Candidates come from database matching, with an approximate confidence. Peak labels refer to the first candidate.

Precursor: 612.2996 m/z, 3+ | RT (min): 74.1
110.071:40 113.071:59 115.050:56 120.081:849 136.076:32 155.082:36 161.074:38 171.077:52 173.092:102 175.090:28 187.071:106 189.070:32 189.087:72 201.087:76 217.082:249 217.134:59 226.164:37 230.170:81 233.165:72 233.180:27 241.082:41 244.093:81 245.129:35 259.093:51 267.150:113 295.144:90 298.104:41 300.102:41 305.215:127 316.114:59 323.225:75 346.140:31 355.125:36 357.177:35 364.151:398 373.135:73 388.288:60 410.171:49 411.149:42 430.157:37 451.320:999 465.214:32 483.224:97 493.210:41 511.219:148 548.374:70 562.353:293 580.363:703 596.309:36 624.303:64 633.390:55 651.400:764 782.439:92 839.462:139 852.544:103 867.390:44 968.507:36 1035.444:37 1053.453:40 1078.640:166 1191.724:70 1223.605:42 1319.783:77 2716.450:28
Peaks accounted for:
y1: 451.320
y1^2: 226.164
y2: 580.363
y3: 651.400
y4: 782.439
y5: 839.462
y6: 968.507
b2: 217.082
b3: 364.151
b4: 511.219
b5: 624.303
b8: 867.390
b10: 1053.453
y2-H2O: 562.353
y3-H2O: 633.390
b3-H2O: 346.140
b4-H2O: 493.210
b10-H2O: 1035.444
a2: 189.087
a4: 483.224
a5: 596.309
internal-GG: 115.050
internal-GM-CO: 161.074
internal-AE-CO: 173.092
internal-GE: 187.071
internal-GM: 189.070
internal-AE: 201.087
internal-EE-H2O: 241.082
internal-GGE: 244.093
internal-EE: 259.093
internal-FF-CO: 267.150
internal-FF: 295.144
internal-GEE-H2O: 298.104
internal-GEE: 316.114
internal-IGGE: 357.177
internal-GGEE: 373.135
internal-DFF: 410.171
immonium F: 120.081
tag ion: 305.215
Suggested sequence: TDFFIGGEEGMAEK(+304.21)
Confidence: near certain, 99%
Modifications: a TMTpro tag on K14 | Molecular formula: C75[13C]7H124N16[15N]2O27S | Calculated mass: 1833.8780 Da | Matched intensity: 82% | From protein: Nuclear migration protein nudC (Nudc, Q63525) | Residues: 40-53 | Organism: Rattus norvegicus | Measured neutral mass: 1833.877 Da | Order taken from the database: T1-D2, G6-E8

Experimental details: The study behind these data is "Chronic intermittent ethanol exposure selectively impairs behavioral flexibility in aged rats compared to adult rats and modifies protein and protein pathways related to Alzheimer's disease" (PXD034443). Species of origin: Rattus norvegicus. Conditions of this sample: material: hippocampus; time: young adult (8 weeks old at start); tmt mix: ethanol gavage and water gavage rats; fraction: 10. The digestion used trypsin. Run on Q Exactive HF.